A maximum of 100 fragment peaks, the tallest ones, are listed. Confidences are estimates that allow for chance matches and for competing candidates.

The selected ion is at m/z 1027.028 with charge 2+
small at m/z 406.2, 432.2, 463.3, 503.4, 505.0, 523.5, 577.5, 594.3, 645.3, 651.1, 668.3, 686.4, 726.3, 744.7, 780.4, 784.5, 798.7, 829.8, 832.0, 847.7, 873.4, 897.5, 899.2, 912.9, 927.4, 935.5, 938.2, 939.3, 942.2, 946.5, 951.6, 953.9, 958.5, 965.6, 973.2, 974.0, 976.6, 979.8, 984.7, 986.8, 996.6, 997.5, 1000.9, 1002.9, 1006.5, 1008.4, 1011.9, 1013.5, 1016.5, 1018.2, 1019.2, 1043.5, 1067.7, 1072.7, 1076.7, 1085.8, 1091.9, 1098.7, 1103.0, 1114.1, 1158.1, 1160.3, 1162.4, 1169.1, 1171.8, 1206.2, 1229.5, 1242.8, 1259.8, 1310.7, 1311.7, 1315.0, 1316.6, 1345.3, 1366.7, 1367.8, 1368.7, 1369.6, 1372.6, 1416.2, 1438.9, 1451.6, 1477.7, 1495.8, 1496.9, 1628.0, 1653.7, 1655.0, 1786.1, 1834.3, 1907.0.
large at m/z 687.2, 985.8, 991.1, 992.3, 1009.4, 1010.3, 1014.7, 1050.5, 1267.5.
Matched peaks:
1050.5 y9
951.6 y8
1367.8 y12
1018.2 precursor-H2O++
1310.7 y11
1496.9 y14 isotope
668.3 b8-H2O
1495.8 y14
577.5 y5
1907.0 b19
1368.7 y12 isotope
1653.7 y16
1477.7 y14-H2O
686.4 b8
873.4 b10-NH3
1438.9 y13
726.3 b9-NH3
1311.7 y11 isotope
503.4 y4-NH3
1085.8 b12-NH3
Candidates, best first:
1) QASISAGAGFIVC(+57.02)LTGEIMK: 99%
Mods: carbamidomethylation on C13; Theoretical neutral mass: 2052.0384 Da; Bond coverage: 9 of 19; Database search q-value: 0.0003; Source protein: Formate--tetrahydrofolate ligase (fhs, A0AAC9QSG9); Location: 515-534; Organism: Eubacterium limosum; Precursor neutral mass: 2052.041 Da; Order not fixed by the main ion series: Q1-I4, S5-A6, F10-I11, C13-T15, G16-M19

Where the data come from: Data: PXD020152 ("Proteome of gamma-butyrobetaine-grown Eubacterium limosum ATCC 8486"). Sample source (organism): Eubacterium limosum. Experimental condition: strain: ATCC 8486; genome: CP019962.1; material: cells; treatment: gamma-butyrobetaine as growth substrate; dose: 50 mM; medium: defined anaerobic low salt medium. The sample was digested using trypsin. Spectra were acquired on Orbitrap Fusion. Expect fragment mass errors of up to 0.5 m/z.